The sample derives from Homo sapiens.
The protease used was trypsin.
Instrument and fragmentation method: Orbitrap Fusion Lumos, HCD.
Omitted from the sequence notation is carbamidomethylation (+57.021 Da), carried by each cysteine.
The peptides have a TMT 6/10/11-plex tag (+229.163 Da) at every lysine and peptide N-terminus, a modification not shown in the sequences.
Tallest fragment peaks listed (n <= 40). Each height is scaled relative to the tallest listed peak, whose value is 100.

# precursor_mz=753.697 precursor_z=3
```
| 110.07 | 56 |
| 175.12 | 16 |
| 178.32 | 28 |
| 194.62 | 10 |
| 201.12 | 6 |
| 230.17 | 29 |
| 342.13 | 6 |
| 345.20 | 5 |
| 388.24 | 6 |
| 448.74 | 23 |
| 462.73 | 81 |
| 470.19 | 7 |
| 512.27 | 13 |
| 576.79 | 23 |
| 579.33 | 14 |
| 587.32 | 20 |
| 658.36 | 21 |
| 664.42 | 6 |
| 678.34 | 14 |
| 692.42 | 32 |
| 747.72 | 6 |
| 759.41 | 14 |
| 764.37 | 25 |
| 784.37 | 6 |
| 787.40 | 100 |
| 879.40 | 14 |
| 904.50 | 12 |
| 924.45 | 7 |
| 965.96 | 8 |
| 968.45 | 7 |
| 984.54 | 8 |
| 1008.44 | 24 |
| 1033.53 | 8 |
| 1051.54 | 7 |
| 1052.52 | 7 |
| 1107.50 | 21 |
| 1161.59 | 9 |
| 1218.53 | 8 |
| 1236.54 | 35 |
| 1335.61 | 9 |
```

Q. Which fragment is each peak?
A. {"H immonium": 110.07, "cleaved tag": 230.17, "b1": 345.20, "b6²⁺": 462.73, "b7²⁺": 512.27, "b8²⁺": 576.79, "b3": 587.32, "b4": 658.36, "a5": 759.41, "y6": 764.37, "b5": 787.40, "y7": 879.40, "b6": 924.45, "y8": 1008.44, "y9": 1107.50, "y10-H2O": 1218.53, "y10": 1236.54, "y11": 1335.61}

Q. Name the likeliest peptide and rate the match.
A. DLEAEHVEVEDTTLNRC
Match probability: 99%

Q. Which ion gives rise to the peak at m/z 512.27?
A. m/z 512.27 is labelled b7²⁺, which refers to the first 7 residues (DLEAEHV), charge 2+.

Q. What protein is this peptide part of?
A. BolA-like protein 2 (BOLA2, Q9H3K6), residues 15 to 31.